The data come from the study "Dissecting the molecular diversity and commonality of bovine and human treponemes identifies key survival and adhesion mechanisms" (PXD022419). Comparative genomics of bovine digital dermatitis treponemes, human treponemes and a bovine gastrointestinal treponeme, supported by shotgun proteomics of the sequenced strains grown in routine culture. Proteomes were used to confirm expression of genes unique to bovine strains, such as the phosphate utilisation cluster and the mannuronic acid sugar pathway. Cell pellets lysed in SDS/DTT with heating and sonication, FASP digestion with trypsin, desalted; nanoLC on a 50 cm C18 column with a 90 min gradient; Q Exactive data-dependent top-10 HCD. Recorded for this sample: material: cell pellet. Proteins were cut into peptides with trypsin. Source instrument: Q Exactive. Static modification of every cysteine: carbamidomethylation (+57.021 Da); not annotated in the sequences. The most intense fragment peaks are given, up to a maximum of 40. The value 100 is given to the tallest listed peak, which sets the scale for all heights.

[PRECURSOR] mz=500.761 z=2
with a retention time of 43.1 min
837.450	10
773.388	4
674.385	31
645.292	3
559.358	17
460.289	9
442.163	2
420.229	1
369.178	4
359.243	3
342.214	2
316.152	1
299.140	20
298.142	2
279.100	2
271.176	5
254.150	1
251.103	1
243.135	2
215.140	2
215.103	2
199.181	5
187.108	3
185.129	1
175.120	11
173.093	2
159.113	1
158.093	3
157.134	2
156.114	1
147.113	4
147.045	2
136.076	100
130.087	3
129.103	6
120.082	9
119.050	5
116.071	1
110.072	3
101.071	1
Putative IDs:
- YYDVTALR (prob. 99%)
PTMs: none; Calculated mass: 999.5025 Da; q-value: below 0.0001; Neutral mass: 999.507 Da; Stretches of unproven order: A6-L7
Peak assignments:
837.450	10 y7
773.388	4 ?
674.385	31 y6
645.292	3 ?
559.358	17 y5
460.289	9 y4
442.163	2 b3
420.229	1 ?
369.178	4 ?
359.243	3 y3
342.214	2 y3-17
316.152	1 int DVT
299.140	20 a2
298.142	2 int DVT-18
279.100	2 int YD
271.176	5 y2-17
254.150	1 ?
251.103	1 int YD-28
243.135	2 ?
215.140	2 ?
215.103	2 int DV
199.181	5 ?
187.108	3 int DV-28
185.129	1 int AL
175.120	11 y1
173.093	2 int TA
159.113	1 ?
158.093	3 y1-17
157.134	2 int AL-28
156.114	1 ?
147.113	4 ?
147.045	2 ?
136.076	100 imm Y
130.087	3 ?
129.103	6 ?
120.082	9 ?
119.050	5 ?
116.071	1 ?
110.072	3 ?
101.071	1 ?